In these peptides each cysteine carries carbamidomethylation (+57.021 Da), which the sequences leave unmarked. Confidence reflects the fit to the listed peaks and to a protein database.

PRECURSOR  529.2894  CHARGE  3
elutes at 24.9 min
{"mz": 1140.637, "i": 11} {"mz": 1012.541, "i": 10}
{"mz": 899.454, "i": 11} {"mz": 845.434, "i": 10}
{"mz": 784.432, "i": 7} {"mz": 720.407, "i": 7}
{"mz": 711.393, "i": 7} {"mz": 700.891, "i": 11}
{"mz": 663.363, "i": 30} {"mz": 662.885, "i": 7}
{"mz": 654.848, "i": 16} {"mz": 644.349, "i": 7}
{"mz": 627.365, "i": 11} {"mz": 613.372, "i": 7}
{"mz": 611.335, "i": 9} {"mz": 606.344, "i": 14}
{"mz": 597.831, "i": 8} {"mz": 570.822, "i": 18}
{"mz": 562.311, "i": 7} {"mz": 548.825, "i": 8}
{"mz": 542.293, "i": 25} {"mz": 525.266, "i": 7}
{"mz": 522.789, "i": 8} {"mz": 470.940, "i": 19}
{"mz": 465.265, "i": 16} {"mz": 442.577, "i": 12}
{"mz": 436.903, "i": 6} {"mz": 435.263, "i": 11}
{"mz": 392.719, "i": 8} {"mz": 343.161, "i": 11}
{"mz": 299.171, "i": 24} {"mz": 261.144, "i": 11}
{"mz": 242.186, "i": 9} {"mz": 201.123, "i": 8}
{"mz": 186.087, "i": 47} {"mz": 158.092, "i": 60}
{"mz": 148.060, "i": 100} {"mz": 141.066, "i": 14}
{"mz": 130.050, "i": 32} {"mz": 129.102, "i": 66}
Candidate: NALKDAKNKLNDLE
Assignment confidence: 0.99
Modifications: none; Formula: C67H116N20O24; Theoretical neutral mass: 1584.8471 Da; Precursor mass error: -0.5 ppm; Share of listed intensity explained: 60%; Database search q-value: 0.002; Source protein: Keratin, type II cytoskeletal 1 (KRT1, P04264); Position in protein: 435-448; Taxon: Homo sapiens; Precursor neutral mass: 1584.846 Da; Residues the ladder does not order: N1-A2, K4-D5, A6-K7, N8-L10, N11-D12
What each peak is:
  130.050 y1-H2O
  148.060 y1
  158.092 a2
  186.087 b2
  242.186 int(LK)
  261.144 y2
  299.171 b3
  343.161 int(LND)
  522.789 y9++
  525.266 b5-NH3
  542.293 b5
  548.825 b10++
  644.349 y11++
  654.848 b12-NH3++
  663.363 b12++
  700.891 y12++
  711.393 b13-NH3++
  845.434 y7

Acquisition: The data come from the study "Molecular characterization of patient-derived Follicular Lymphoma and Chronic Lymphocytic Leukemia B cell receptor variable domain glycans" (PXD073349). The biological material was derived from Homo sapiens. The study characterises N-glycans occupying variable domain glycosylation sites of B cell receptors from patient-derived follicular lymphoma tumours, with chronic lymphocytic leukemia B cell clones as comparators. Immunoglobulins (IgG and IgM BCRs) were separated on gels and bands were digested and analysed by glycopeptide LC-MS; molecular dynamics relates glycan processing to site accessibility. Recorded for this sample: material: B cell receptor immunoglobulin (gel band); isotype: IgM. Digestion: Glu-C. Run on Orbitrap Exploris 480.